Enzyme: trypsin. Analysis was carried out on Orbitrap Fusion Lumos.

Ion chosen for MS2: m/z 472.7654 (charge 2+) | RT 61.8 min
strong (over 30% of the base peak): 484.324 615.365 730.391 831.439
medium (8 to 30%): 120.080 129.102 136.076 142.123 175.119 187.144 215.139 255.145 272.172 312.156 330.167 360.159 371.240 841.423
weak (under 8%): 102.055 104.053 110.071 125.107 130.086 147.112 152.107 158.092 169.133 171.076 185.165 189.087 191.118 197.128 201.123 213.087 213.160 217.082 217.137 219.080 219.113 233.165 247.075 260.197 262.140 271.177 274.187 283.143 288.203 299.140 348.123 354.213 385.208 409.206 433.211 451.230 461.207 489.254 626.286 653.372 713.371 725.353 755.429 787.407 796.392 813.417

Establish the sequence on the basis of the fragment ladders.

The 2+ precursor ion, m/z 472.7654, has neutral mass 943.516 Da.

For the y series, read from the C-terminus and start from water plus a proton (19.018):
y1 175.119: +156.101 = R
y2 272.172: +97.053 = P
y3 371.240: +99.068 = V
y4 484.324: +113.084 = L/I
y5 615.365: +131.041 = M
y6 730.391: +115.026 = D
y7 831.439: +101.048 = T
End of the y ladder to MH+: 113.08 = L/I

For the b series, read from the N-terminus and start from a proton (1.007):
b2 215.139: +214.132 = maybe L/I + T; order not shown
b3 330.167: +115.028 = D
b4 461.207: +131.040 = M

The peptide comes out as LTDMIVPR, calculated mass 943.516 Da. These steps cannot tell L from I.

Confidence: 99%
Matched peaks:
104.05	imm. M
158.09	y1-17
175.12	y1
185.17	internal IV-28
187.14	a2
189.09	internal TD-28
197.13	b2-18
213.16	internal IV
215.14	b2
217.08	internal TD
219.08	internal DM-28
247.08	internal DM
255.15	y2-17
272.17	y2
312.16	b3-18
330.17	b3
348.12	internal TDM
354.21	y3-17
360.16	internal DMI
371.24	y3
433.21	a4
461.21	b4
484.32	y4
615.37	y5
713.37	y6-17
730.39	y6
831.44	y7